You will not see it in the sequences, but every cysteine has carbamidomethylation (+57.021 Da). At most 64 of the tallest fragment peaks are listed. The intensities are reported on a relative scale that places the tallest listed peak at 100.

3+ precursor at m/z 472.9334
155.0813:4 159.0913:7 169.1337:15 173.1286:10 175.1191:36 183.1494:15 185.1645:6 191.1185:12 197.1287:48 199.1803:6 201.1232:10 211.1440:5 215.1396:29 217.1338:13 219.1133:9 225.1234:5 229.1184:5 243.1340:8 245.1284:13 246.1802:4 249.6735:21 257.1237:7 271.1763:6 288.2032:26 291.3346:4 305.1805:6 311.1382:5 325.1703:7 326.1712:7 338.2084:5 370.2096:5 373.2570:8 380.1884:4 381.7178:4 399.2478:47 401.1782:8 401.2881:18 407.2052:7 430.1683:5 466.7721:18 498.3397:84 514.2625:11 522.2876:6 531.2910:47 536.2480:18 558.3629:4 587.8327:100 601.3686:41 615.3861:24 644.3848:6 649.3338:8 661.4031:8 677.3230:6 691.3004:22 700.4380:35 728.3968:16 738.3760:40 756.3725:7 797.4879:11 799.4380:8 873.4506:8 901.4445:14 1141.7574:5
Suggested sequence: EIIERDYPILR 99%
Molecular formula: C64H105N17O19
Monoisotopic mass: 1415.7773 Da
Share of listed intensity explained: 51%
Bond coverage: 8 of 10
From protein: Threonine--tRNA ligase (thrS, O67583)
Species: Aquifex aeolicus
Residues whose order the peaks leave open: E1-I2, R5-D6
Interpreted peaks: y1+ +R (175.1191); y2+ +L (288.2032); y3+ +I (401.2881); y4+ +P (498.3397); y4++ (249.6735); y5+ +Y (661.4031); y7++ +RD (466.7721); y8++ +E (531.2910); y9++ +I (587.8327); b2+ +EI (243.1340); y2-NH3+ (271.1763); y8-H2O++ (522.2876); b2-H2O+ (225.1234); b3-H2O+ (338.2084); b6-H2O+ (738.3760); b7-H2O+ (901.4445); a2+ (215.1396); internal PI-CO (183.1494); internal PI (211.1440); internal ERD (401.1782); internal IERD (514.2625)

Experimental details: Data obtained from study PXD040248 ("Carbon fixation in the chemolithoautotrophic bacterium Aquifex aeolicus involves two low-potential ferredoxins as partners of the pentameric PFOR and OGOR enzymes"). organism=Aquifex aeolicus. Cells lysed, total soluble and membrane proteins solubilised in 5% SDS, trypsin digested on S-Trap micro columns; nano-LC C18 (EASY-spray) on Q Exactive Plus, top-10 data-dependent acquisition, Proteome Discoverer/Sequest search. The sample: strain: VF5; material: cells; medium: SME mineral medium with H2/CO2 and thiosulfate; time: late exponential phase; extract: soluble fraction. For digestion, trypsin was used. Fragmentation | HCD.